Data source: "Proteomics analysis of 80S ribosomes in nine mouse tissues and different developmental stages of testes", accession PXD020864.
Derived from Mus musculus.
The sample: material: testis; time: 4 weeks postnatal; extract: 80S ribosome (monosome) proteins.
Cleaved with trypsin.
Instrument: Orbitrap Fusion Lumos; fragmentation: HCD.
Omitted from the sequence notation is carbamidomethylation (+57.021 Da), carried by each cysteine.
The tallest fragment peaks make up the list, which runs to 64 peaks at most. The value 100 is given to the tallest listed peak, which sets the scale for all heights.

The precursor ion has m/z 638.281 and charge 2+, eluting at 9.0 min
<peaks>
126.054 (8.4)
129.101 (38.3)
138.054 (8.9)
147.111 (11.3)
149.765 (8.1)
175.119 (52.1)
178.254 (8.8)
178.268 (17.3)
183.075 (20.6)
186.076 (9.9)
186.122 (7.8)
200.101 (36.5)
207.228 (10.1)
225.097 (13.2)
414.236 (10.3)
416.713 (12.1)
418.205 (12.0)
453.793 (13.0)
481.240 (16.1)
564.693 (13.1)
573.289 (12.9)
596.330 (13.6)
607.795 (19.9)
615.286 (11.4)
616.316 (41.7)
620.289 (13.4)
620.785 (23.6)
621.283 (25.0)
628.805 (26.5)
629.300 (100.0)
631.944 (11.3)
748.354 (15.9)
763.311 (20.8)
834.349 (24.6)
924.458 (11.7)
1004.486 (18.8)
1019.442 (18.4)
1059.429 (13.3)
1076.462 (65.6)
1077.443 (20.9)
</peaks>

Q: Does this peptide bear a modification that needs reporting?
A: No reportable modification.

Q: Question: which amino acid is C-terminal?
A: R, that is, arginine.

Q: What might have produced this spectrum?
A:
  AQGGQASEEGADR (confidence 99%)

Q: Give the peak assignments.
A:
175.12	y1
183.08	b2-NH3
200.10	b2
418.21	y4
763.31	y7
834.35	y8
1019.44	y10
1059.43	y11-NH3
1076.46	y11

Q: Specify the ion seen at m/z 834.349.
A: mz=834.349; ion=y8; description=the last 8 residues (ASEEGADR), charge 1+

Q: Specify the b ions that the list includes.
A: b2.

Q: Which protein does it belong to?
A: Cell growth-regulating nucleolar protein (Lyar, Q08288), residues 247 to 259.